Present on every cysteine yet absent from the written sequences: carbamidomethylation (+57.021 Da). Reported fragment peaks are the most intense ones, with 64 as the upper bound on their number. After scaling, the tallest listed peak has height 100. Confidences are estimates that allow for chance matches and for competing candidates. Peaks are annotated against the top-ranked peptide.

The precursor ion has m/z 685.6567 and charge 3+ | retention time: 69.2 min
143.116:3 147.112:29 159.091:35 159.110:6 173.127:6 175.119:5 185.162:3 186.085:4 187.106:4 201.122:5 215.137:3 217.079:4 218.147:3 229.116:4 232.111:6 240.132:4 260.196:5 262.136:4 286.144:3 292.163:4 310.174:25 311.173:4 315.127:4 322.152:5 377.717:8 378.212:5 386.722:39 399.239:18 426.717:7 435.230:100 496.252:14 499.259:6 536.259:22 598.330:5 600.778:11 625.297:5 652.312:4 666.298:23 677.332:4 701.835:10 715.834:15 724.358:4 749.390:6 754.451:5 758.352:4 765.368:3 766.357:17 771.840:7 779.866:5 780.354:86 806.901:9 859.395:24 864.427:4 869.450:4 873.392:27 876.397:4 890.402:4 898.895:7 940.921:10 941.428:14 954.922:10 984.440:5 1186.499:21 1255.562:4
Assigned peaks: 147.112 y1 | 310.174 y2 | 496.252 y3 | 625.297 y4 | 724.358 y5 | 984.440 y7 | 1186.499 y9 | 499.259 b5 | 598.330 b6 | 377.717 b7^2+ | 869.450 b8 | 435.230 b8^2+ | 536.259 b10^2+ | 600.778 b11^2+ | 666.298 b12^2+ | 715.834 b13^2+ | 780.354 b14^2+ | 873.392 b15^2+ | 954.922 b16^2+ | 292.163 y2-H2O | 876.397 y15-H2O^2+ | 940.921 y16-H2O^2+ | 426.717 b8-NH3^2+ | 771.840 b14-NH3^2+ | 201.122 VE-CO internal | 229.116 VE internal | 159.091 imm. W | 941.428 y16-H2O^2+ M+1
Leading candidate: REGGVVRN[+0.9840]SDEMVEWYK
How sure: very strong, 99%
PTMs: deamidation on N8
Chemical formula: C88H135N25O30S
Calculated mass: 2053.9527 Da
Explained intensity: 67%
Bond coverage: 11 of 16
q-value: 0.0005
Residues the ladder does not order: R1-V5, S9-D10

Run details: The digestion used trypsin. The fragmentation method was HCD, and the measurements were made on Q Exactive Plus.